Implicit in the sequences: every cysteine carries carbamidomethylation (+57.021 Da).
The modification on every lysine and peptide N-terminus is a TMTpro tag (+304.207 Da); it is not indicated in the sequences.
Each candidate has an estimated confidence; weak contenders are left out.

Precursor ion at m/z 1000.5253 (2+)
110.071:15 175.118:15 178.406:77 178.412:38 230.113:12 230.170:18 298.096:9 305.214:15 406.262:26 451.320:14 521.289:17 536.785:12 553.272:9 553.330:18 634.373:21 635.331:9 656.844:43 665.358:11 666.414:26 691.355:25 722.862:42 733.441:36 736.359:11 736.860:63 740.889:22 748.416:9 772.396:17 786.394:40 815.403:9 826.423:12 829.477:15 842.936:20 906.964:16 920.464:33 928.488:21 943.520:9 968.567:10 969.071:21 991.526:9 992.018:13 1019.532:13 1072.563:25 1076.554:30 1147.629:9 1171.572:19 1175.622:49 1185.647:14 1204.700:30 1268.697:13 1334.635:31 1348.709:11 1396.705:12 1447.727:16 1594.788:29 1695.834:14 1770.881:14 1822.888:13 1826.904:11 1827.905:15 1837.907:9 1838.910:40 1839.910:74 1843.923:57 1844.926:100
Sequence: TFLYNELYVYNTR
Confidence: firm
Modified residues: only the fixed ones
Share of listed intensity explained: 22%
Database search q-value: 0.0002
Precursor neutral mass: 1999.036 Da
Assigned peaks: 175.12 -> y1+, 305.21 -> whole tag, 406.26 -> b1+, 553.27 -> y4+, 553.33 -> b2+, 666.41 -> b3+, 815.40 -> y6+, 829.48 -> b4+, 928.49 -> y7+, 943.52 -> b5+, 991.53 -> prec-H2O++, 992.02 -> prec-NH3++, 1072.56 -> b6+, 1171.57 -> y9+, 1185.65 -> b7+, 1334.64 -> y10+, 1348.71 -> b8+, 1447.73 -> y11+, 1594.79 -> y12+

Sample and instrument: Derived from Homo sapiens. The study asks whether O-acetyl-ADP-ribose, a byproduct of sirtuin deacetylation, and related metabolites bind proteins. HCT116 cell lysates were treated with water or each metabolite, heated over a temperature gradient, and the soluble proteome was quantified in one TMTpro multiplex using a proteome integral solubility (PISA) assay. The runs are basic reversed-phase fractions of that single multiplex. Sample conditions: strain: HCT116; material: cell lysate; extract: soluble fraction after 48-58 °C heat gradient; multiplexed treatments: water control, O-acetyl-ADP-ribose, ADP-ribose, nicotinamide, NAD, AMP (1 mM each). The digesting enzyme was trypsin. The fragmentation method was HCD, and the measurements were made on Orbitrap Fusion Lumos.